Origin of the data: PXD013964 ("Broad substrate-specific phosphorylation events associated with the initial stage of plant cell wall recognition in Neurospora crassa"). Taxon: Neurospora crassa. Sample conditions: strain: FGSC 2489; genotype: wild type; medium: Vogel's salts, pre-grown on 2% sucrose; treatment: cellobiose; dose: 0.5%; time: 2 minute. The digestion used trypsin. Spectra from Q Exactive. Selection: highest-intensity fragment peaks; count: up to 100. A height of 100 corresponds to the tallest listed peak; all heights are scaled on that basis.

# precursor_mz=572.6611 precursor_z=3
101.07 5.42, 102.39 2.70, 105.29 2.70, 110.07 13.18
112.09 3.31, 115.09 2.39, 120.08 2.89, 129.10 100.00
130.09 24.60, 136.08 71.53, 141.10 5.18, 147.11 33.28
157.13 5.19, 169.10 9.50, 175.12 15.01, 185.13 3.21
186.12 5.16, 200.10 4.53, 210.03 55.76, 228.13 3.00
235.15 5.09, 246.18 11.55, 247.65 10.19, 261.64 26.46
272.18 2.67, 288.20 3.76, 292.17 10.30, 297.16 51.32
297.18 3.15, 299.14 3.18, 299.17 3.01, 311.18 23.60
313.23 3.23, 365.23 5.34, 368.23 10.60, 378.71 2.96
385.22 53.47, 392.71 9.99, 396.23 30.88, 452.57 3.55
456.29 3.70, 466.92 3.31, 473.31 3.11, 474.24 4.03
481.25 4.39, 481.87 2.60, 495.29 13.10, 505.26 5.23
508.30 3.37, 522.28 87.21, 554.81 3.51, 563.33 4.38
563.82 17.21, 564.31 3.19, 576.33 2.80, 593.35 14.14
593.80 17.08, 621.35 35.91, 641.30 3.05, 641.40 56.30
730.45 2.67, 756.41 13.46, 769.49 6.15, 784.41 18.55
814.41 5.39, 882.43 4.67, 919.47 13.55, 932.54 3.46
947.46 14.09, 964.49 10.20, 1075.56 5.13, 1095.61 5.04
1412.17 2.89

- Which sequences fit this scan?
  RLDHVYYKPAQVVK - 99%

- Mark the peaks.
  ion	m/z
Q immonium	101.07
H immonium	110.07
R-NH3 immonium	112.09
y1-H2O+	129.10
y1-NH3+	130.09
Y immonium	136.08
internal PA-CO	141.10
y1+	147.11
internal PA	169.10
internal AQ	200.10
internal QV	228.13
y2+	246.18
b4++	261.64
internal YK	292.17
internal PAQ	297.16
internal AQV	299.17
b5++	311.18
b3+	385.22
b6++	392.71
internal PAQV	396.23
y4-NH3+	456.29
y4+	473.31
b7++	474.24
internal PAQVV	495.29
b4-NH3+	505.26
b4+	522.28
a5+	593.35
b5+	621.35
y6+	641.40
y7+	769.49
b6+	784.41
y8+	932.54
b7+	947.46
b8+	1075.56
y9+	1095.61

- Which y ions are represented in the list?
  y1, y2, y4, y6, y7, y8 and y9.

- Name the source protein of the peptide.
  Eukaryotic translation initiation factor 3 subunit C (nip-1, Q7SBD4), residues 445 to 458.

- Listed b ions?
  b3, b4, b5, b6, b7 and b8.

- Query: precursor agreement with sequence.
  The deviation from the calculated m/z of 572.6579 is +5.6 ppm.